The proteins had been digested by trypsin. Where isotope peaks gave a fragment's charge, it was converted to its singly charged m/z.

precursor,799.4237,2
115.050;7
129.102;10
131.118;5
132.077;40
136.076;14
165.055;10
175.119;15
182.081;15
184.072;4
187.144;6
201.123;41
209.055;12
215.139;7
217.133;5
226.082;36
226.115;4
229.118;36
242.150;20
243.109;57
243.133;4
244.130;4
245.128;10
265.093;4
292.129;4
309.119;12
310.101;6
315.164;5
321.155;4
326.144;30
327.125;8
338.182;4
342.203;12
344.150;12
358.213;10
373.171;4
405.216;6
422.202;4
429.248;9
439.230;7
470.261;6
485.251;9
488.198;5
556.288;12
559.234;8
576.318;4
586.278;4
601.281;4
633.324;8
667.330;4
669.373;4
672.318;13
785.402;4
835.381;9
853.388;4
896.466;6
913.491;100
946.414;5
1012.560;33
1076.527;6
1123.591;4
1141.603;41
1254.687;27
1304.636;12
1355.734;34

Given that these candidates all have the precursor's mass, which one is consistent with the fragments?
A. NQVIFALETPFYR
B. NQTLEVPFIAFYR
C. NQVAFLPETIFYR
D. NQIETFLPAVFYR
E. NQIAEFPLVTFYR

Select B (NQTLEVPFIAFYR). How many b and y ions match? 5 for A, 12 for B, 5 for C, 7 for D and 7 for E.

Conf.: secure, 99%
Interpreted peaks: 175.119 = y1; 338.182 = y2; 485.251 = y3; 556.288 = y4; 669.373 = y5; 913.491 = y7; 1012.560 = y8; 1141.603 = y9; 1254.687 = y10; 1355.734 = y11; 243.109 = b2; 586.278 = b5; 321.155 = y2-NH3; 896.466 = y7-NH3; 1123.591 = y9-H2O; 226.082 = b2-NH3; 326.144 = b3-H2O; 439.230 = b4-H2O; 187.144 = int TL-CO; 201.123 = int EV-CO; 215.139 = int TL; 217.133 = int PF-CO; 229.118 = int EV; 243.133 = int LE; 245.128 = int PF; 342.203 = int LEV; 358.213 = int PFI; 429.248 = int PFIA; 576.318 = int PFIAF; 136.076 = imm(Y)